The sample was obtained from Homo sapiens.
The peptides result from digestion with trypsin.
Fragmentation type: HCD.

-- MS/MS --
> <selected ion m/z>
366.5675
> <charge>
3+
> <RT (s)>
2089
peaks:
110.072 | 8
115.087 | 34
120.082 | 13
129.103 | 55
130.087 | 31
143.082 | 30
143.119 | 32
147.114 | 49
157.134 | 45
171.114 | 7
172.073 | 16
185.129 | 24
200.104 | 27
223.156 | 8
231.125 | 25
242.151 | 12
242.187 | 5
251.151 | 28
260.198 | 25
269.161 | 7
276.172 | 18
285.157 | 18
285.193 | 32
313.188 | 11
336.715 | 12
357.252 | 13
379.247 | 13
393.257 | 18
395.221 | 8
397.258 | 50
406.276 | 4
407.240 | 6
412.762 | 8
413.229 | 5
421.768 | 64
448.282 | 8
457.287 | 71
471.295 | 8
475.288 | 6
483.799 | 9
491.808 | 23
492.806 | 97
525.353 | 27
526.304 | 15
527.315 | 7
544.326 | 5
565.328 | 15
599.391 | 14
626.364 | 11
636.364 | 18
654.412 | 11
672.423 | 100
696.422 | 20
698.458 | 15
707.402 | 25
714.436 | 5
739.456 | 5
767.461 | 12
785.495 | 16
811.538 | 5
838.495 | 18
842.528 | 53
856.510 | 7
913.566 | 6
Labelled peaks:
m/z 147.114: y1
m/z 260.198: y2
m/z 397.258: y3
m/z 525.353: y4
m/z 672.423: y5
m/z 336.715: y5++
m/z 393.257: y6++
m/z 842.528: y7
m/z 421.768: y7++
m/z 913.566: y8
m/z 457.287: y8++
m/z 492.806: y9++
m/z 185.129: b2
m/z 313.188: b4
m/z 838.495: b8
m/z 129.103: y1-H2O
m/z 130.087: y1-NH3
m/z 242.187: y2-H2O
m/z 379.247: y3-H2O
m/z 157.134: a2
m/z 285.193: a4
m/z 115.087: int(AA-CO)
m/z 143.082: int(AA)
m/z 143.119: int(GI-CO)
m/z 171.114: int(GI)
m/z 200.104: int(AAG)
m/z 223.156: int(HL-CO)
m/z 242.151: int(AGI)
m/z 251.151: int(HL)
m/z 276.172: int(FK)
m/z 413.229: int(FKH)
m/z 110.072: immonium H
m/z 120.082: immonium F
Suggested sequence: IAAGIFKHLK (very high, 99%)
Modified residues: none | Elemental formula: C53H88N14O11 | Calculated mass: 1096.6757 Da | Mass error: +4.5 ppm | Protein's organism: Homo sapiens | Neutral mass: 1096.681 Da